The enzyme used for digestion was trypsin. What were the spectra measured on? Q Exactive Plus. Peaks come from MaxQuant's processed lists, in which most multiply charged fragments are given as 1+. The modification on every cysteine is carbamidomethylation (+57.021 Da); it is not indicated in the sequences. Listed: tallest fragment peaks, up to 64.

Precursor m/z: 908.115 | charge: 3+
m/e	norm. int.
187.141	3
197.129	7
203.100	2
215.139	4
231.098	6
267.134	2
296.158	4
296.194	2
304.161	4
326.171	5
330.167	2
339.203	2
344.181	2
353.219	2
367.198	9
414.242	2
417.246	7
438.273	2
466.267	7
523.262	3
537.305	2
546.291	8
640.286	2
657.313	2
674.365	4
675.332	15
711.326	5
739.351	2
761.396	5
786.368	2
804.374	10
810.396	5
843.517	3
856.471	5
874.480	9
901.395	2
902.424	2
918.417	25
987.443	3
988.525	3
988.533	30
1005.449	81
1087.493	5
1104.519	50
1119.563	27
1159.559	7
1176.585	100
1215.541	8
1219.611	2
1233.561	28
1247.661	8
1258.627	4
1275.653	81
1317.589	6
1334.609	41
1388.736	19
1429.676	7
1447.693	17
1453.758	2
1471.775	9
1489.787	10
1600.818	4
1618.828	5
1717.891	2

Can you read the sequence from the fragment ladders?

For the precursor at m/z 908.115 in charge state 3+, the neutral mass is 2721.323 Da.

y series, reading in from the C-terminus, initial value water plus a proton (19.018):
y2 304.161: +285.143 = a gap that could be E + R, or V + W
y3 417.246: +113.085 = L/I
y4 546.291: +129.045 = E
y5 675.332: +129.041 = E
y6 804.374: +129.042 = E
y7 918.417: +114.043 = N
y8 1005.449: +87.032 = S
y9 1104.519: +99.070 = V
y10 1233.561: +129.042 = E
y11 1334.609: +101.048 = T
y12 1447.693: +113.084 = L/I
Step from the final y ion to the whole peptide (MH+): 1274.64 = an open gap

Take a proton (1.007) as the start and read the b series from the N-terminus:
b? 296.158: +295.151 = an open gap
b? 367.198: +71.040 = A
b? 466.267: +99.069 = V
b? 537.305: +71.038 = A
b? 674.365: +137.060 = H
b? 761.396: +87.031 = S
b? 874.480: +113.084 = L/I
b? 988.525: +114.045 = N
b? 1119.563: +131.038 = M
b? 1176.585: +57.022 = G
b? 1275.653: +99.068 = V
b? 1388.736: +113.083 = L/I
b? 1489.787: +101.051 = T
b? 1618.828: +129.041 = E
b? 1717.891: +99.063 = V

Putting the steps together: [295.151]AVAHSLNMGVLTEVSNEEEL[285.143]. This is not a full sequence. L stands for leucine or isoleucine, which have the same mass.

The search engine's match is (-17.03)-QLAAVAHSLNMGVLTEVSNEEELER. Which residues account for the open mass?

295.151 Da is (-17.03)-QLA, whose residues add up to 295.153.
285.143 Da is ER, whose residues add up to 285.144.
Its calculated mass is 2721.328 Da, and the precursor gives 2721.323.

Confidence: 99%
Interpreted peaks:
b12: 1176.585
y8: 1005.449
b13: 1275.653
y9: 1104.519
y11: 1334.609
y10: 1233.561
b11: 1119.563
y7: 918.417
b14: 1388.736
y12: 1447.693
y5: 675.332
y6: 804.374
b15: 1489.787
b15-H2O: 1471.775
b4: 367.198
b9: 874.480
y4: 546.291
a13: 1247.661
y10-H2O: 1215.541
y3: 417.246
b12-NH3: 1159.559
a2: 197.129
b5: 466.267
y12-H2O: 1429.676
y11-NH3: 1317.589
int. TE: 231.098
b8: 761.396
b16: 1618.828
b9-H2O: 856.471
y9-NH3: 1087.493
int. LTE-H2O: 326.171
b3: 296.158
y2: 304.161
b16-H2O: 1600.818
int. LT: 215.139
b7: 674.365
b13-NH3: 1258.627
b10: 988.525
y8-H2O: 987.443
a5: 438.273
b17: 1717.891
y6-H2O: 786.368
y7-NH3: 901.395
int. LTE: 344.181
b6: 537.305
a4: 339.203
int. TEV: 330.167